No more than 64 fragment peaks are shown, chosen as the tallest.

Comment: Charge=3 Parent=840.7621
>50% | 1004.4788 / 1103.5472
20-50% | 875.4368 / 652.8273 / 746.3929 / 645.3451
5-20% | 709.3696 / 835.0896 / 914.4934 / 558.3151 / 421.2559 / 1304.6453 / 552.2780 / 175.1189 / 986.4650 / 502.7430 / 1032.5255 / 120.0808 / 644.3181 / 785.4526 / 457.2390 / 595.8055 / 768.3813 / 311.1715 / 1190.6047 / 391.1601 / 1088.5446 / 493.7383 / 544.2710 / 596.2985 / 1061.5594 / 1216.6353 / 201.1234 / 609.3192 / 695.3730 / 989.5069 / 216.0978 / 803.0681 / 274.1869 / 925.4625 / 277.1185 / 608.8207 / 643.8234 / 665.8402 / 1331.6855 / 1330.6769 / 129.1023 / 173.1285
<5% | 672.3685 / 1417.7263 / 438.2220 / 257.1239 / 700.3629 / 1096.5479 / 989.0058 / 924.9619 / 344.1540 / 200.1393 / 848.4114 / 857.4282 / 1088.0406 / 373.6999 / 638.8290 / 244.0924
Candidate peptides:
  LSQQSKLEFENLVEETSHFVR (99%)
Explained intensity: 94%
Backbone bonds with an ion: 20 of 20
From protein: Glypican-6 (GPC6, Q9Y625)
Residues: 75-95
Protein's organism: Homo sapiens
Measured neutral mass: 2519.264 Da
Residues whose order the peaks leave open: none
Marked peaks: 175.1189 (y1), 274.1869 (y2), 421.2559 (y3), 558.3151 (y4), 645.3451 (y5), 746.3929 (y6), 373.6999 (y6²⁺), 875.4368 (y7), 438.2220 (y7²⁺), 1004.4788 (y8), 502.7430 (y8²⁺), 1103.5472 (y9), 552.2780 (y9²⁺), 1216.6353 (y10), 608.8207 (y10²⁺), 1330.6769 (y11), 665.8402 (y11²⁺), 924.9619 (y15²⁺), 989.0058 (y16²⁺), 1032.5255 (y17²⁺), 1096.5479 (y18²⁺), 803.0681 (y20³⁺), 201.1234 (b2), 457.2390 (b4), 544.2710 (b5), 672.3685 (b6), 785.4526 (b7), 914.4934 (b8), 1061.5594 (b9), 1190.6047 (b10), 595.8055 (b10²⁺), 1304.6453 (b11), 652.8273 (b11²⁺), 1417.7263 (b12), 709.3696 (b12²⁺), 857.4282 (y7-H2O), 986.4650 (y8-H2O), 493.7383 (y8-H2O²⁺), 1088.0406 (y18-NH3²⁺), 311.1715 (b3-H2O), 643.8234 (b11-H2O²⁺), 644.3181 (b11-NH3²⁺), 700.3629 (b12-H2O²⁺), 173.1285 (a2), 835.0896 (precursor-NH3³⁺), 216.0978 (internal-SQ), 244.0924 (internal-EN), 257.1239 (internal-QQ), 277.1185 (internal-EF), 344.1540 (internal-SQQ), 391.1601 (internal-FEN), 120.0808 (F immonium), 609.3192 (y10²⁺ isotope), 925.4625 (y15²⁺ isotope), 989.5069 (y16²⁺ isotope), 1088.5446 (y18-NH3²⁺ isotope), 1331.6855 (y11 isotope)

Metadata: Material from Homo sapiens was analysed. Proteolysis was carried out with trypsin. The fragmentation method was HCD.